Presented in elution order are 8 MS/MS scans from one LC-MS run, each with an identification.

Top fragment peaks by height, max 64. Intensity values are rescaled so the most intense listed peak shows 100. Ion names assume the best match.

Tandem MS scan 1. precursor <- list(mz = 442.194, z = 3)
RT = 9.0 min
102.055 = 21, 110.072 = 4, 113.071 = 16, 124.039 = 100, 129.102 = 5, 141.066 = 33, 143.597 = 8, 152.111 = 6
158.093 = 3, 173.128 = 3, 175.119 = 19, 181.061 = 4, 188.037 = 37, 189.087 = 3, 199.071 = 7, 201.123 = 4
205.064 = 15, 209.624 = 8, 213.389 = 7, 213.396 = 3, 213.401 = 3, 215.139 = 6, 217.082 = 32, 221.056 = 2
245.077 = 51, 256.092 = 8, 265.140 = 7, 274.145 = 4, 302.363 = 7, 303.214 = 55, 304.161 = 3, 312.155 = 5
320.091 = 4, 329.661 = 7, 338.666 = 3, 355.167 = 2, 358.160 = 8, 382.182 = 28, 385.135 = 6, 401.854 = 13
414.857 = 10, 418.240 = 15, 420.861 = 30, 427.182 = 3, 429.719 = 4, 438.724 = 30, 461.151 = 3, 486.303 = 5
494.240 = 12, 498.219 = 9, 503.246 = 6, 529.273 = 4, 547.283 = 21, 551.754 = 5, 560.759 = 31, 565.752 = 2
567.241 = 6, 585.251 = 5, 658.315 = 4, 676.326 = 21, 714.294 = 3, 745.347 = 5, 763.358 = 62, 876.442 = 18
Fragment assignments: 102.055 imm(E), 141.066 b2-64, 143.597 y2-17^2+, 152.111 y2^2+, 158.093 y1-17, 173.128 internal LS-28, 175.119 y1, 189.087 internal SE-28, 199.071 internal SE-18, 201.123 internal LS, 205.064 b2, 209.624 y3^2+, 217.082 internal SE, 245.077 internal DE, 256.092 b3-64, 265.140 y4-18^2+, 274.145 y4^2+, 303.214 y2, 320.091 b3, 329.661 y5-18^2+, 338.666 y5^2+, 358.160 internal DEL, 382.182 y6^2+, 385.135 b4-64, 418.240 y3, 420.861 p-64^3+, 429.719 y7-18^2+, 438.724 y7^2+, 461.151 internal SEED, 494.240 y8-18^2+, 498.219 b5-64, 503.246 y8^2+, 529.273 y4-18, 547.283 y4, 551.754 y9-18^2+, 560.759 y9^2+, 585.251 b6-64, 658.315 y5-18, 676.326 y5, 714.294 b7-64, 745.347 y6-18, 763.358 y6, 876.442 y7
Suggested sequence: GM[Oxidation]DELSEEDKR
Match probability: 0.99
Backbone bonds with an ion: 9 of 10 | Observed mass: 1323.560 Da

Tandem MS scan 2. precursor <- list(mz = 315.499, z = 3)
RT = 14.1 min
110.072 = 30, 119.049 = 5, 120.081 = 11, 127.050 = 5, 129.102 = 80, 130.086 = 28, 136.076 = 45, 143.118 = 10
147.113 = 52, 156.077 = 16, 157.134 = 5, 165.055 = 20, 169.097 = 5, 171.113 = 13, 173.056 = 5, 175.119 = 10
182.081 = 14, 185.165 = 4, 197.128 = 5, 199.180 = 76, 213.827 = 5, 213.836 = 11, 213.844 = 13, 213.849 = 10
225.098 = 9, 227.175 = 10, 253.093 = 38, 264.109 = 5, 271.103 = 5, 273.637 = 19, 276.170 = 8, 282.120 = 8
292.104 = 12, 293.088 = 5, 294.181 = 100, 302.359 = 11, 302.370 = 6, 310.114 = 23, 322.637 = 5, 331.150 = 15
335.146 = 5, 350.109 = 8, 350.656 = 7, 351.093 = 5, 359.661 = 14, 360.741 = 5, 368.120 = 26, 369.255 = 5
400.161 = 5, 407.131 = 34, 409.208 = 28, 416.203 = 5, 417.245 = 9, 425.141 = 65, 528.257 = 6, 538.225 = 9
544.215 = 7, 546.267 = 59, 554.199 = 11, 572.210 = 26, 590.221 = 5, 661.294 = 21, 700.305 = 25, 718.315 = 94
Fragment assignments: 110.072 imm(H), 120.081 imm(F), 129.102 y1-18, 130.086 y1-17, 143.118 internal IG-28, 147.113 y1, 171.113 internal IG, 173.056 internal GN[Deamidated], 199.180 a2, 225.098 internal N[Deamidated]H-28, 227.175 b2, 253.093 internal N[Deamidated]H, 273.637 y4^2+, 276.170 y2-18, 294.181 y2, 310.114 internal GN[Deamidated]H, 322.637 y5-17^2+, 331.150 y5^2+, 350.656 y6-18^2+, 359.661 y6^2+, 368.120 internal N[Deamidated]HD, 400.161 internal HDF, 409.208 y3, 416.203 y7^2+, 425.141 internal GN[Deamidated]HD, 528.257 y4-18, 546.267 y4, 661.294 y5, 700.305 y6-18, 718.315 y6
Suggested sequence: IIGN[Deamidated]HDFK
Match probability: 0.99
Backbone bonds with an ion: 7 of 7 | Observed mass: 943.475 Da

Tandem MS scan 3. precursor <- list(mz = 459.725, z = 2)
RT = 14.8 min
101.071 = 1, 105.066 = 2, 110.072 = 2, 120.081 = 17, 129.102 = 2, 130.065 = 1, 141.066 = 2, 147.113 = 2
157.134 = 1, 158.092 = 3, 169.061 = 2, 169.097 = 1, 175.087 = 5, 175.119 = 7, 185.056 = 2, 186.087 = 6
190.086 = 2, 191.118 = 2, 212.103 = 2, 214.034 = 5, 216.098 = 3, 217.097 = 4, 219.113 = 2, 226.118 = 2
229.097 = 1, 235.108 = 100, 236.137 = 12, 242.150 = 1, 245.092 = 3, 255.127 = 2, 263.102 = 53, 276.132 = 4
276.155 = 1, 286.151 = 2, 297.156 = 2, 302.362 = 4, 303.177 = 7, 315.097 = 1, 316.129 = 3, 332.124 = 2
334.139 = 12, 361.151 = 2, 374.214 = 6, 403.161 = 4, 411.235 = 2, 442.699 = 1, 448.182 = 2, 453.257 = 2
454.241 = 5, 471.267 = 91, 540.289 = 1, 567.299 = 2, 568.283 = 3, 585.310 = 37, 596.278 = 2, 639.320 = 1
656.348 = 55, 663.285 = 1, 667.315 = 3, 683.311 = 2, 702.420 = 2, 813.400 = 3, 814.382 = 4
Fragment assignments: 120.081 imm(F), 158.092 y1-17, 169.097 internal PA, 175.119 y1, 186.087 internal AN, 191.118 internal FA-28, 212.103 internal NP, 219.113 internal FA, 226.118 internal PAG, 235.108 a2, 236.137 y5^2+, 245.092 b2-18, 263.102 b2, 286.151 y3-17, 297.156 internal PAGA, 303.177 y3, 316.129 b3-18, 334.139 b3, 374.214 y4, 448.182 b4, 454.241 y5-17, 471.267 y5, 568.283 y6-17, 585.310 y6, 639.320 y7-17, 656.348 y7
Suggested sequence: DFANPAGAR
Match probability: 0.99
Backbone bonds with an ion: 6 of 8 | Observed mass: 917.435 Da

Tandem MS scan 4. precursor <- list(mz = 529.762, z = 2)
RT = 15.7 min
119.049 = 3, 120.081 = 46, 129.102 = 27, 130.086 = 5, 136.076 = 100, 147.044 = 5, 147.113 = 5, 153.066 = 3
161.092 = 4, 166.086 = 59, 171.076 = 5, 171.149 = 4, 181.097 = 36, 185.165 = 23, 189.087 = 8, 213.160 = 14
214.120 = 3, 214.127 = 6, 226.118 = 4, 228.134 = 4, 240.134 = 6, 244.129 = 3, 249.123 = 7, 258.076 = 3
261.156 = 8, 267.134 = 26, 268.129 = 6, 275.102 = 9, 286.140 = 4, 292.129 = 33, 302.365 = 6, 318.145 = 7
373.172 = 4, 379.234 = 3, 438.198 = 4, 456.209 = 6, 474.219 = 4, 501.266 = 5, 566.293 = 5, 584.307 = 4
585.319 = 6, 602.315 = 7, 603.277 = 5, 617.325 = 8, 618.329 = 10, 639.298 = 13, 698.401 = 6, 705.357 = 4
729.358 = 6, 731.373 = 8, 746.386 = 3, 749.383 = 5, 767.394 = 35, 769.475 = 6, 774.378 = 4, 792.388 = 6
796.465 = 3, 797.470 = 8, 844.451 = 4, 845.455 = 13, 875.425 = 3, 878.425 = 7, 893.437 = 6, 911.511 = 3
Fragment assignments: 120.081 imm(F), 136.076 imm(Y), 161.092 internal ST-28, 166.086 y1, 171.076 internal ST-18, 189.087 internal ST, 249.123 y2-18, 267.134 y2, 268.129 internal PST-18, 275.102 b2-17, 286.140 internal PST, 292.129 b2, 373.172 internal PSTS, 474.219 internal PSTST, 639.298 y6, 705.357 b6, 749.383 y7-18, 767.394 y7, 774.378 b7-18, 792.388 b7, 875.425 b8-18, 878.425 y8-17, 893.437 b8
Suggested sequence: YQKPSTSTF
Match probability: 0.99
Backbone bonds with an ion: 5 of 8 | Observed mass: 1057.509 Da

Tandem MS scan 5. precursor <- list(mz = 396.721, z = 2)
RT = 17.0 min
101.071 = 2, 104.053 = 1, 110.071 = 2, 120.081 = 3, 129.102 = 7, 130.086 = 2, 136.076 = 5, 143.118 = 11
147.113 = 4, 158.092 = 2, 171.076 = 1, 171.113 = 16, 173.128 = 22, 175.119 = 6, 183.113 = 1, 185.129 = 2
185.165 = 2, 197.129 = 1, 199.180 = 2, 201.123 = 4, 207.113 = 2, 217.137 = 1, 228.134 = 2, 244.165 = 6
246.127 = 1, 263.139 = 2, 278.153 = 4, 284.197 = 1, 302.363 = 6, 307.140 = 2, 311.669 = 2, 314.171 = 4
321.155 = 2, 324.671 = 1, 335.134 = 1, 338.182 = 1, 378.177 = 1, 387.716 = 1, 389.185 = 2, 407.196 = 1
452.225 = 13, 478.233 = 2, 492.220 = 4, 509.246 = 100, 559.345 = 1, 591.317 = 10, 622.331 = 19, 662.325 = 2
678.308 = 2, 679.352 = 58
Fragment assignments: 136.076 imm(Y), 143.118 a2, 158.092 y1-17, 171.113 b2, 175.119 y1, 228.134 internal GIG, 284.197 b3, 311.669 y6^2+, 321.155 y2-17, 335.134 internal GGGY, 338.182 y2, 378.177 y3-17, 387.716 p-18^2+, 452.225 y4, 492.220 y5-17, 509.246 y5, 622.331 y6, 662.325 y7-17, 679.352 y7
Suggested sequence: LGIGGGYR
Match probability: 0.99
Backbone bonds with an ion: 6 of 7 | Observed mass: 791.427 Da

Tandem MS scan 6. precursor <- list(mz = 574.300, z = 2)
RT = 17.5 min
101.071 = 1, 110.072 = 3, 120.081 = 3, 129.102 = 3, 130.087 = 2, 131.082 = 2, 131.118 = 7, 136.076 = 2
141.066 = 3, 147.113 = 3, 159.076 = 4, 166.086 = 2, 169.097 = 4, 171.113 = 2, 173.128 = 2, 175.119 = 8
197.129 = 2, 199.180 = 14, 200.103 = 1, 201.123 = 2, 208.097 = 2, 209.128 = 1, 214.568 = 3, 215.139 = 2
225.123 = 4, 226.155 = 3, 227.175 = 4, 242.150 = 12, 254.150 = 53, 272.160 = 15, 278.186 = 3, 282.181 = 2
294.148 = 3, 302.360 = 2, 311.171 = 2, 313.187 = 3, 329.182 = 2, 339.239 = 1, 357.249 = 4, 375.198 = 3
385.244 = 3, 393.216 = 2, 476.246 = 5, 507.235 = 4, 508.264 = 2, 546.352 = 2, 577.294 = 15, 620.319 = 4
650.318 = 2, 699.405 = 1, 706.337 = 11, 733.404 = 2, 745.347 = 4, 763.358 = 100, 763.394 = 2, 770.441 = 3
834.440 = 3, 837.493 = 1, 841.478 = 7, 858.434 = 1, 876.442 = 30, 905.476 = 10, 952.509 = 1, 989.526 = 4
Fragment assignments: 131.082 a2, 141.066 b2-18, 159.076 b2, 171.113 internal IG, 175.119 y1, 197.129 internal TL-18, 199.180 internal LI-28, 215.139 internal TL, 227.175 internal LI, 254.150 b3-18, 272.160 b3, 357.249 a4, 375.198 y3, 385.244 b4, 476.246 y4, 577.294 y5, 706.337 y6, 745.347 y7-18, 763.358 y7, 858.434 y8-18, 876.442 y8, 989.526 y9
Suggested sequence: GTLIGETTAER
Match probability: 0.99
Backbone bonds with an ion: 8 of 10 | Observed mass: 1146.585 Da

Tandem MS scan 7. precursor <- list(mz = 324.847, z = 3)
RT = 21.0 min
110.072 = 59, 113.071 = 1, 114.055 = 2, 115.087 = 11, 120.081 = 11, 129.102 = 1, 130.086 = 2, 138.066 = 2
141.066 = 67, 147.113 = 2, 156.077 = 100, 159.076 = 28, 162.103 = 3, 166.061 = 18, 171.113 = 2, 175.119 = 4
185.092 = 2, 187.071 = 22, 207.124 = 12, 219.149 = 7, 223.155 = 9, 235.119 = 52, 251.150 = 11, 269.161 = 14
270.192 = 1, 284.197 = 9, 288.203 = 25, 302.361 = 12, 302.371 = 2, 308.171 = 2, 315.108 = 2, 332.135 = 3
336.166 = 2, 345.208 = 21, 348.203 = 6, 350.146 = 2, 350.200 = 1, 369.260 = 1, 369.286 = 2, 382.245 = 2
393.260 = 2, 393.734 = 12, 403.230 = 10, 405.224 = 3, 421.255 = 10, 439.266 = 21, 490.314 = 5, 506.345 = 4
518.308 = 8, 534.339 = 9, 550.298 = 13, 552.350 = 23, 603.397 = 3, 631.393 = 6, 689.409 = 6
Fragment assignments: 110.072 imm(H), 138.066 y1-18, 156.077 y1, 159.076 a2, 171.113 internal IG, 187.071 b2, 207.124 internal PH-28, 235.119 internal PH, 251.150 y2-18, 269.161 y2, 284.197 internal IGL, 308.171 internal HIG, 345.208 y6^2+, 348.203 internal PHI, 350.146 internal DPH, 382.245 y3, 393.734 y7^2+, 405.224 internal PHIG, 421.255 y4-18, 439.266 y4, 518.308 internal PHIGL, 552.350 y5, 631.393 internal PHIGLL, 689.409 y6
Suggested sequence: ADPHIGLLH
Match probability: 0.99
Backbone bonds with an ion: 7 of 8 | Observed mass: 971.519 Da

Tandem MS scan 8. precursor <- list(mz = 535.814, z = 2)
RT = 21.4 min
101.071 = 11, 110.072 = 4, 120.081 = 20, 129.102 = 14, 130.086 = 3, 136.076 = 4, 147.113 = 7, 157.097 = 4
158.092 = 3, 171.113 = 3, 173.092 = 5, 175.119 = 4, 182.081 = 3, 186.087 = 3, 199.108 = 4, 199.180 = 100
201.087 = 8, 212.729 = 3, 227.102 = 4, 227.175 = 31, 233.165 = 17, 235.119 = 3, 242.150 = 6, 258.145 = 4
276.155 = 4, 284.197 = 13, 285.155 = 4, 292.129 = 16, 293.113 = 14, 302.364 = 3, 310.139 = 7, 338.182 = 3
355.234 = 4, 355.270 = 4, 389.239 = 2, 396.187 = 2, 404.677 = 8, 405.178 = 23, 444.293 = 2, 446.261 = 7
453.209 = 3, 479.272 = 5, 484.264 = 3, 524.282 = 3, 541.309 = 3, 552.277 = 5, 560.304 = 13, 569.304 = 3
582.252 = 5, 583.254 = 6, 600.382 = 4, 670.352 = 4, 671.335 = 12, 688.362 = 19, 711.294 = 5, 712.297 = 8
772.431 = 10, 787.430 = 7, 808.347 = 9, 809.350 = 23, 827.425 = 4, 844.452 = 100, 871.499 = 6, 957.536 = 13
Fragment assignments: 101.071 imm(Q), 129.102 y1-18, 130.086 y1-17, 147.113 y1, 157.097 internal GV, 171.113 internal LG, 199.180 a2, 227.175 b2, 258.145 y2-18, 276.155 y2, 284.197 b3, 285.155 internal GVQ, 389.239 y3, 446.261 y4, 479.272 y9^2+, 560.304 y5, 670.352 y6-18, 671.335 y6-17, 688.362 y6, 787.430 y7, 827.425 y8-17, 844.452 y8, 957.536 y9
Suggested sequence: LLGVQNGIEK
Match probability: 0.99
Backbone bonds with an ion: 9 of 9 | Observed mass: 1069.613 Da

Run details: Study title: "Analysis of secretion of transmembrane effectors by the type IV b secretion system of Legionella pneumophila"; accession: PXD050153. Taxon: Legionella pneumophila. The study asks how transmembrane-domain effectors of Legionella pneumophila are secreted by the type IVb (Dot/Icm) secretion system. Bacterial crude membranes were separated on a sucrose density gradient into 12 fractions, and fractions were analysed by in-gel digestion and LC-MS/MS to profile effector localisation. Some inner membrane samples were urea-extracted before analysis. The peptides come from proteins digested with trypsin. Run on Q Exactive, fragmented with HCD.